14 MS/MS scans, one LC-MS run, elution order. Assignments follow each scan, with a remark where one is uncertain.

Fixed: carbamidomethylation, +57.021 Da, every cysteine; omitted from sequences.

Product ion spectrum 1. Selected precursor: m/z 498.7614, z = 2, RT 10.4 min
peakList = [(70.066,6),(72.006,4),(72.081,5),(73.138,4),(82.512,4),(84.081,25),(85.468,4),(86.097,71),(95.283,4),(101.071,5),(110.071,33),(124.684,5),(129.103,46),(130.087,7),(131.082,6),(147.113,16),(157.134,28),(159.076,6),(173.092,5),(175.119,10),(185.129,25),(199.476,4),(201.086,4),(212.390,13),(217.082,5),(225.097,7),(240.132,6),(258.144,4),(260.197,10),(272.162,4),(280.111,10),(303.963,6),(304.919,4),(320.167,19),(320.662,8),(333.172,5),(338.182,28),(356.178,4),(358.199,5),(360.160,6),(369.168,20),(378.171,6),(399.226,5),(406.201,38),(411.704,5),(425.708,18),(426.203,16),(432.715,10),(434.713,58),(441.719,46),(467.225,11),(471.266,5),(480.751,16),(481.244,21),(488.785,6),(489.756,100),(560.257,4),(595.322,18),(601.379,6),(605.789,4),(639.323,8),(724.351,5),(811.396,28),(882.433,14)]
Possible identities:
1. IASEKEYR isolated at M+1, 99%
Order not shown by the fragments: none
Fragment assignments: 86.097 imm(L/I) | 441.719 y7(2+) | 406.201 y6(2+) | 811.396 y6 | 338.182 y2 | 157.134 a2 | 185.129 b2 | 84.081 imm(K-NH3) | 595.322 y4 | 882.433 y7 | 467.225 y3 | 175.119 y1 | 432.715 y7-H2O(2+) | 159.076 int(AS) | 131.082 int(AS-CO) | 240.132 int(EK-H2O) | 217.082 int(SE) | 272.162 b3 | 258.144 int(EK)

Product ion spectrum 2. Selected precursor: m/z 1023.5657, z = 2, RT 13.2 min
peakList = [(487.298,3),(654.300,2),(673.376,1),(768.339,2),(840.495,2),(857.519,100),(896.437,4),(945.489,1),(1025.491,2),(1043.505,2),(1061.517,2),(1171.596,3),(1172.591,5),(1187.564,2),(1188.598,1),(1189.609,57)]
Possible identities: none found

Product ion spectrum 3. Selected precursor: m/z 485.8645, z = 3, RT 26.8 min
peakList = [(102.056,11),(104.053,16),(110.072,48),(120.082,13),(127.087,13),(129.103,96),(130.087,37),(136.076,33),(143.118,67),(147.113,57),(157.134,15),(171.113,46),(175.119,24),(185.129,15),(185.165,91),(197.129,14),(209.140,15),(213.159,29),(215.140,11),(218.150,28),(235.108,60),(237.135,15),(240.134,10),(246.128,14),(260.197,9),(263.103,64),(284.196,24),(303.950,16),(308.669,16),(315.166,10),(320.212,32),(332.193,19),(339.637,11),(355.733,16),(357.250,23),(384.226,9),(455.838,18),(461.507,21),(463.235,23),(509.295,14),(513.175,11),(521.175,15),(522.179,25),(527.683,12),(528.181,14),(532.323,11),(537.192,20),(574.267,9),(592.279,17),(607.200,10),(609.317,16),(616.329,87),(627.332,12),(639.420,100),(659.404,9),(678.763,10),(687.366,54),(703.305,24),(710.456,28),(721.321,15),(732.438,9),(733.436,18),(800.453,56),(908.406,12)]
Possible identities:
1. VLGNPSNEEMNAK plus an iron(III) ion in place of three protons (+52.911 Da), site not determined, 90%
Fragment assignments: 129.103 y1-H2O | 185.165 a2 | 147.113 y1 | 130.087 y1-NH3 | 213.159 b2 | 218.150 y2 | 463.235 y4 | 332.193 y3 | 592.279 y5 | 104.053 imm(M) | 528.181 y9-H2O(2+)+i | 527.683 y9-H2O(2+) | 102.056 imm(E) | 315.166 y3-NH3 | 678.763 y12(2+) | 574.267 y5-H2O | 384.226 b4

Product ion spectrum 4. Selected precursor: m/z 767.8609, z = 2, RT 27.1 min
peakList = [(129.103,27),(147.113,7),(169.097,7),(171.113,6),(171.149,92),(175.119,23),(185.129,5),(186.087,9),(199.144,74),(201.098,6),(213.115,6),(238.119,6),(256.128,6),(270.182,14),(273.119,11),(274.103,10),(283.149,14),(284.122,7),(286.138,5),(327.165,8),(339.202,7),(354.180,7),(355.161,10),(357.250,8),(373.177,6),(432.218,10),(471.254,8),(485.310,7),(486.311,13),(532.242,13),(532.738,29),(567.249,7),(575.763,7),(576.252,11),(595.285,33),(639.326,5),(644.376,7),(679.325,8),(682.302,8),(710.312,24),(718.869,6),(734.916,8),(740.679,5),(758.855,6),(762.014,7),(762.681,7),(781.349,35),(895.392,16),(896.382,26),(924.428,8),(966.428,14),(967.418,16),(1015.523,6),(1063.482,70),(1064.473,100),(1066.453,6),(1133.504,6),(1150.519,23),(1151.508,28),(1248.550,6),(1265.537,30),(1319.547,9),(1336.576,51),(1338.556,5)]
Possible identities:
1. VVANSPAN[+0.9840]ADYQER, 65%
2. VVAN[+0.9840]SPANADYQER, 30%
Fragment assignments, taking the likeliest candidate: 1064.473 y9 | 171.149 a2 | 199.144 b2 | 1336.576 y12 | 781.349 y6 | 595.285 y4 | 1265.537 y11 | 532.738 y9(2+) | 1151.508 y10 | 896.382 y7 | 710.312 y5 | 175.119 y1 | 967.418 y8 | 270.182 b3 | 273.119 int(ANS) | 576.252 y10(2+) | 355.161 int(PAN[+0.9840]A) | 432.218 y3 | 1319.547 y12-NH3 | 186.087 int(AN) | 471.254 b5 | 284.122 int(PAN[+0.9840]) | 169.097 int(PA) | 567.249 y10-H2O(2+) | 758.855 parent-H2O(2+) | 256.128 int(SPA) | 238.119 int(SPA-H2O) | 1133.504 y10-H2O | 171.113 int(VA)

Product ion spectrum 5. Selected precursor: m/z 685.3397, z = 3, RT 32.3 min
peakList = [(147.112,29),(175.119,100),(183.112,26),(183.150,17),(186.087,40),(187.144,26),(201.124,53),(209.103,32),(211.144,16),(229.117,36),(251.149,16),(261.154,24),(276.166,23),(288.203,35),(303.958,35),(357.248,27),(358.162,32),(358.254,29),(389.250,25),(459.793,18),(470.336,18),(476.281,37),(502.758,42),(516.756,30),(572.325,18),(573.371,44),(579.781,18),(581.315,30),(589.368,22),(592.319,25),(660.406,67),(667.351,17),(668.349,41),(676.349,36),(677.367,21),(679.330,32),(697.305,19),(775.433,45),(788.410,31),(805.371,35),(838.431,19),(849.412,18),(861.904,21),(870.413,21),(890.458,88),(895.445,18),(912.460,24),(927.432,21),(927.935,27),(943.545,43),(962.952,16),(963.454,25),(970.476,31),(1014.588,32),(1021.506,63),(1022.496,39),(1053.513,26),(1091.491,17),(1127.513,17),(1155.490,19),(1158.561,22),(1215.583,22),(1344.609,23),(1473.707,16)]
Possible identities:
1. KAMLHQEGHMDDALSLTR isolated at M+1, 99%
Order not shown by the fragments: none
Fragment assignments: 175.119 y1 | 890.458 y8 | 660.406 y6 | 1021.506 y9 | 201.124 int(LS) | 775.433 y7 | 476.281 y4 | 805.371 y14(2+) | 679.330 parent-NH3(3+) | 516.756 b9(2+) | 581.315 b5 | 927.935 y16(2+)+i | 183.112 b2-NH3 | 389.250 y3 | 963.454 y17(2+)+i | 1344.609 y12 | 276.166 y2 | 589.368 y5 | 1158.561 y10 | 1215.583 y11 | 927.432 y16(2+) | 861.904 y15(2+) | 838.431 b7 | 697.305 b12(2+) | 895.445 b8 | 579.781 y10(2+) | 251.149 int(LH) | 962.952 y17(2+)

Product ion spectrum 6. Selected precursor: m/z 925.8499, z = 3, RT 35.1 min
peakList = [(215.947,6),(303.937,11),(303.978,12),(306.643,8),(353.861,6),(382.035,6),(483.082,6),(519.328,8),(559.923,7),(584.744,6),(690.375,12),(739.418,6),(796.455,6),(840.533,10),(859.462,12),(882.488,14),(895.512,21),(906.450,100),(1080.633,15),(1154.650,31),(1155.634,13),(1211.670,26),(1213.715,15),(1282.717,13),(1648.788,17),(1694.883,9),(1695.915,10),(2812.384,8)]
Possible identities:
1. VRAVNQAGVGKPSDLAGPVVAETRPGTK isolated at M+1, 90%
Order not shown by the fragments: V1-A7, G10-K11, P12-D14, P18-V20, A21-K28
Fragment assignments: 1154.650 y11 | 1211.670 y12 | 895.512 b9 | 1080.633 b11 | 1282.717 y13 | 690.375 b14(2+) | 859.462 y8 | 1694.883 y17 | 739.418 b7 | 796.455 b8

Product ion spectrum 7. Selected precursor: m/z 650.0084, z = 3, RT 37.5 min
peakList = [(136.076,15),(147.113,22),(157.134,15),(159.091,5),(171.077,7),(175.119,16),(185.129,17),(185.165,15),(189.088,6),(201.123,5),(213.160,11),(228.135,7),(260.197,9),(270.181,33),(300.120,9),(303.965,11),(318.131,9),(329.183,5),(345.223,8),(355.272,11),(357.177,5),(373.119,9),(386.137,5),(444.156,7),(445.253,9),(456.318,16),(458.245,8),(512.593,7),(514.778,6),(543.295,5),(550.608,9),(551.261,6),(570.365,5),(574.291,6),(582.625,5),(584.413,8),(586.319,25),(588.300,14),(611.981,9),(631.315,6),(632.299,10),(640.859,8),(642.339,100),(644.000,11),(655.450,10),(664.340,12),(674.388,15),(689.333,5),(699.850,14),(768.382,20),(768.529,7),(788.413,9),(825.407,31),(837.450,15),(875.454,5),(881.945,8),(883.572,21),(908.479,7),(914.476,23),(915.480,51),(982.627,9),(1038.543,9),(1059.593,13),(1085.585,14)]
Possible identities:
1. LAINHDPLERVDEAQAR isolated at M+1, 99%
Order not shown by the fragments: P7-V11, A14-A16
Fragment assignments: 642.339 y11(2+) | 825.407 y14(2+) | 768.382 y13(2+) | 185.129 b2 | 175.119 y1 | 157.134 a2 | 588.300 y15(3+) | 699.850 y12(2+) | 664.340 b6 | 644.000 parent-NH3(3+) | 550.608 y14(3+) | 611.981 y16(3+) | 445.253 y4 | 881.945 y15(2+) | 574.291 y5 | 689.333 y6

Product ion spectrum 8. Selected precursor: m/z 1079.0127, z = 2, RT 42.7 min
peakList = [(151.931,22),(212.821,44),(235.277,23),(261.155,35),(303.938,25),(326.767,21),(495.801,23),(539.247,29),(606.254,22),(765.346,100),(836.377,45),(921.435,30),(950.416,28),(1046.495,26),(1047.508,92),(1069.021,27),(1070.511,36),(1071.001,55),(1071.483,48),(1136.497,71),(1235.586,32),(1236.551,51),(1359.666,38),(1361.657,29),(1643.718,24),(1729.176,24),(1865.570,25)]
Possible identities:
1. VSKEEM[+15.9949]TVVWNAPEYDGGK isolated at M+2, 90%
Order not shown by the fragments: V1-V8, P13-E14, Y15-D16, G17-K19
Fragment assignments: 765.346 y7 | 1136.497 y10 | 836.377 y8 | 261.155 y3 | 1235.586 y11 | 539.247 y5 | 950.416 y9

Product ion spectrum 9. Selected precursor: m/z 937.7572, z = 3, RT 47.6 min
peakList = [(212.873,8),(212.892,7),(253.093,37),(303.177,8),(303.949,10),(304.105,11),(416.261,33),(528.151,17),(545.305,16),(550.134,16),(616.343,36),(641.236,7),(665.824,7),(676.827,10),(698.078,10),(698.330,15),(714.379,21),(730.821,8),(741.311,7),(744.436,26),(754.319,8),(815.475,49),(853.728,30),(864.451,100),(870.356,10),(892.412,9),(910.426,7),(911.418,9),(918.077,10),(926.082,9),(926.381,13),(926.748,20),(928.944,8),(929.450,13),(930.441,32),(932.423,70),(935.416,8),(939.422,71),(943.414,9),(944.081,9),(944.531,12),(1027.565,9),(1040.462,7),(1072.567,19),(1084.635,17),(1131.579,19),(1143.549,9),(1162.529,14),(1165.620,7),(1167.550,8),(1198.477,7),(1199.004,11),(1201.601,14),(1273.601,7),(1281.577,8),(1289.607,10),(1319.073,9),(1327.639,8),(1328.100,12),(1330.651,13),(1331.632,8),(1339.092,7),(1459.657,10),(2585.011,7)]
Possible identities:
1. HDCDLLREQYEEEQEAKAELQR, carrying a sodium ion in place of a proton (+21.982 Da) at an undetermined site, 90%
Fragment assignments: 815.475 y7 | 253.093 b2 | 616.343 y5 | 416.261 y3 | 853.728 y20(3+) | 744.436 y6 | 1072.567 y9 | 528.151 b4 | 545.305 y4 | 1201.601 y10 | 1330.651 y11 | 944.531 y8 | 870.356 b13(2+) | 892.412 b7-H2O | 1319.073 b21(2+) | 754.319 b6 | 303.177 y2 | 665.824 y11(2+) | 910.426 b7 | 641.236 b5 | 741.311 b11(2+)

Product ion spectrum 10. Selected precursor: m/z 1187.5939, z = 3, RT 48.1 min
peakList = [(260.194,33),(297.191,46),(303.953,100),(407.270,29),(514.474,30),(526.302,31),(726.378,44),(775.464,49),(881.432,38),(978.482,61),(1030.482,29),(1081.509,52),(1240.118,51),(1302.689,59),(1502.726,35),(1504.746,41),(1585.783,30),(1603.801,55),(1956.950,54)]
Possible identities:
1. EAPAKQTPEEPPKEAPPEDQSPTAEEPTGIFLK isolated at M+2, 85%
Order not shown by the fragments: E1-T7, P8-E10, P11-A15, E18-S21, P22-E26, P27-I30, L32-K33
Fragment assignments: 978.482 y18(2+) | 1302.689 y12 | 1603.801 b15 | 1081.509 b10 | 775.464 y7 | 297.191 int(PAK) | 726.378 b7 | 881.432 y16(2+) | 260.194 y2 | 526.302 int(PAKQT) | 1585.783 b15-H2O | 407.270 y3

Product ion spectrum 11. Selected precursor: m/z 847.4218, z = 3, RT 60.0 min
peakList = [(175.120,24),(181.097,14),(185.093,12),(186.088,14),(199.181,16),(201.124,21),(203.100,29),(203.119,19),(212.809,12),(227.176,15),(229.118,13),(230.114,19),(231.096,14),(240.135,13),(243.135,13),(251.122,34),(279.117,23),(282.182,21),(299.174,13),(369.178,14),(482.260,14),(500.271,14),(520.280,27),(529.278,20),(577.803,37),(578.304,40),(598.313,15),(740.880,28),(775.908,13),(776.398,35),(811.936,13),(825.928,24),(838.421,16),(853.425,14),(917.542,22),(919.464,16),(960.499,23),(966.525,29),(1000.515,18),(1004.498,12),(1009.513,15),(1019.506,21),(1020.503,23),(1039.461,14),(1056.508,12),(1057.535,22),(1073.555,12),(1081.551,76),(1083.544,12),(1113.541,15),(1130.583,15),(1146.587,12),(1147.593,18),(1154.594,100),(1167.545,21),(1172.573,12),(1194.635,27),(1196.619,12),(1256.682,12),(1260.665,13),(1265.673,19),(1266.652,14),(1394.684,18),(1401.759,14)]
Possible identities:
1. TQASLEPEAEDLVPPPTSGWEKR isolated at M+3, 30%
2. TQ[+0.9840]ASLEPEAEDLVPPPTSGWEKR isolated at M+2, 25%
Fragment assignments, taking the likeliest candidate: 1154.594 y10 | 578.304 y10(2+)+i | 577.803 y10(2+) | 175.120 y1 | 960.499 y8 | 1057.535 y9 | 529.278 y9(2+) | 230.114 b2 | 1039.461 b10-NH3

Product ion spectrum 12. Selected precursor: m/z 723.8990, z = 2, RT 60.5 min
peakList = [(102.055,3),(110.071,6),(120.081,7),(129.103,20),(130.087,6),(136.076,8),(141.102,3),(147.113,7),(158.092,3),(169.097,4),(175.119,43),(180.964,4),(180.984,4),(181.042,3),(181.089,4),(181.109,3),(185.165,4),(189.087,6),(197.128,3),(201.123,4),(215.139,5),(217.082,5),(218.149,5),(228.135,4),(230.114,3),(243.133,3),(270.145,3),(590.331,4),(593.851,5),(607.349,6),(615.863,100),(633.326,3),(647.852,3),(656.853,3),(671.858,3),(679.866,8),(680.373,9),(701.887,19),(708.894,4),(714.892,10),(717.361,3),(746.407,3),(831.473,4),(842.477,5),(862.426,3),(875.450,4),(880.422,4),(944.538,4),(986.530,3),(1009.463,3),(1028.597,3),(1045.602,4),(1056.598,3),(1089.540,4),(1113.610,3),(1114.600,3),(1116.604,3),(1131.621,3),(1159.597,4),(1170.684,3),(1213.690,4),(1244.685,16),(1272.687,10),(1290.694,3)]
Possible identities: unassigned

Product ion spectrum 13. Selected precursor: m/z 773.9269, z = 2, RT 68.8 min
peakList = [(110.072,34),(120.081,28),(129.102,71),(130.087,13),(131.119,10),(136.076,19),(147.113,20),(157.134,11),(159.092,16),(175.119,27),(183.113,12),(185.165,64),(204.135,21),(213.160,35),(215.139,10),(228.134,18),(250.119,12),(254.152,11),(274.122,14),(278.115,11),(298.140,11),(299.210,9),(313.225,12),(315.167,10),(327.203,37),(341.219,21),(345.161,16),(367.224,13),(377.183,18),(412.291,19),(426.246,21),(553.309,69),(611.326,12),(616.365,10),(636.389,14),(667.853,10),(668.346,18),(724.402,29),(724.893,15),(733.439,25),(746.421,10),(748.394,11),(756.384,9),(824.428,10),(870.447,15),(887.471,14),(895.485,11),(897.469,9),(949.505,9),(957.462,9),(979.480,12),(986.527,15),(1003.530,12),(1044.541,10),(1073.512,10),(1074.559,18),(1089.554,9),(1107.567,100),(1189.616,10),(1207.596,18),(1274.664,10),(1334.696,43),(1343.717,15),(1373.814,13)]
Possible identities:
1. VLGGLPDVVTIQEGK + a sodium ion in place of a proton (+21.982 Da) (site open), 90%
Fragment assignments: 1107.567 y10 | 129.102 y1-H2O | 185.165 a2 | 1334.696 y13 | 327.203 b4 | 213.160 b2 | 204.135 y2 | 341.219 int(LGGL) | 147.113 y1 | 228.134 int(LGG) | 1343.717 b13 | 130.087 y1-NH3 | 895.485 y8 | 667.853 y13(2+) | 299.210 a4 | 1089.554 y10-H2O

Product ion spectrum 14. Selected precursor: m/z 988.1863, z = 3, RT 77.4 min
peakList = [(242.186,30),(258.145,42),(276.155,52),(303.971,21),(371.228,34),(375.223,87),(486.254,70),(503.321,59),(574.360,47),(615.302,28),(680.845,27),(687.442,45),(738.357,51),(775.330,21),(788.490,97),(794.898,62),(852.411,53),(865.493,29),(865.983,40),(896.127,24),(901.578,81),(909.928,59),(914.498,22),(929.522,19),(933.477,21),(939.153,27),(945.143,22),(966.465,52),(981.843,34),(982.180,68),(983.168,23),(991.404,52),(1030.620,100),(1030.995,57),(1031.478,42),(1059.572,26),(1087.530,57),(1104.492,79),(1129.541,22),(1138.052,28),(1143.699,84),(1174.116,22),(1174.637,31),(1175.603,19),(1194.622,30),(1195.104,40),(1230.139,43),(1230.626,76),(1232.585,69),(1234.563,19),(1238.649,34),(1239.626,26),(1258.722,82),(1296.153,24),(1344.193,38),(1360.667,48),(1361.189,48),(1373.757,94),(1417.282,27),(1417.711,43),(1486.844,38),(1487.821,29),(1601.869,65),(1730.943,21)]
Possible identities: no confident match

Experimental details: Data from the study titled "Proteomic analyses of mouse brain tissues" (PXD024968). The sample was prepared from Mus musculus. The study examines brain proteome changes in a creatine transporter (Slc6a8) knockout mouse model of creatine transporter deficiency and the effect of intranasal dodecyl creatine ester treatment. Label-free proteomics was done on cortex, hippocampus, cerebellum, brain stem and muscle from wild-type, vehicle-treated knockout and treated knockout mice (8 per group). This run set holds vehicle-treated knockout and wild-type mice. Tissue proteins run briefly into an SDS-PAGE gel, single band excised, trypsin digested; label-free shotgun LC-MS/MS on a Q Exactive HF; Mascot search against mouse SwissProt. The enzyme used for digestion was trypsin. Precursors were fragmented using HCD; instrument: Q Exactive HF.